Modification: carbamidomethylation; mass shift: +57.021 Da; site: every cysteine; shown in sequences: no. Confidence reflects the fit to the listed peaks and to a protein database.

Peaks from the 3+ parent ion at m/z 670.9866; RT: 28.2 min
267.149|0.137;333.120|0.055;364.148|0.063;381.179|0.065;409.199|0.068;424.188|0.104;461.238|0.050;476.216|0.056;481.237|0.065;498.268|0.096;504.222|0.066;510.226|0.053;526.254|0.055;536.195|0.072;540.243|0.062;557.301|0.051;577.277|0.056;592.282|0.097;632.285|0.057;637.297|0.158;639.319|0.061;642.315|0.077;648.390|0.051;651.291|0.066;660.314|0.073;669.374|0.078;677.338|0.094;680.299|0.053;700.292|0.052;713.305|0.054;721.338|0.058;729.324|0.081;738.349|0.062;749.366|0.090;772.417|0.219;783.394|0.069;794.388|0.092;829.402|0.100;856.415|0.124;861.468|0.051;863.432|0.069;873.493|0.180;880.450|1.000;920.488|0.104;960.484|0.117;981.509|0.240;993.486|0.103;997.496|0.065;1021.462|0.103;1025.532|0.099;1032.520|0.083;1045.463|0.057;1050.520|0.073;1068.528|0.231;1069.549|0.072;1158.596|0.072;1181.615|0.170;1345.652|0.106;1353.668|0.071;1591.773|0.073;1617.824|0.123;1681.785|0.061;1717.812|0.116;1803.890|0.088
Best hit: unknown
Precursor neutral mass: 2009.938 Da

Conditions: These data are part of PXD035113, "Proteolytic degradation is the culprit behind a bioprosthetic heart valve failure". This sample is of Homo sapiens origin. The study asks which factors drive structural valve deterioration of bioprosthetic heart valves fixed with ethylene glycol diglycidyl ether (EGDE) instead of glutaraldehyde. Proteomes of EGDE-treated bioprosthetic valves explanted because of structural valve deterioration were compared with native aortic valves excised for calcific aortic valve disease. Proteolytic enzyme: trypsin. Source instrument: maXis.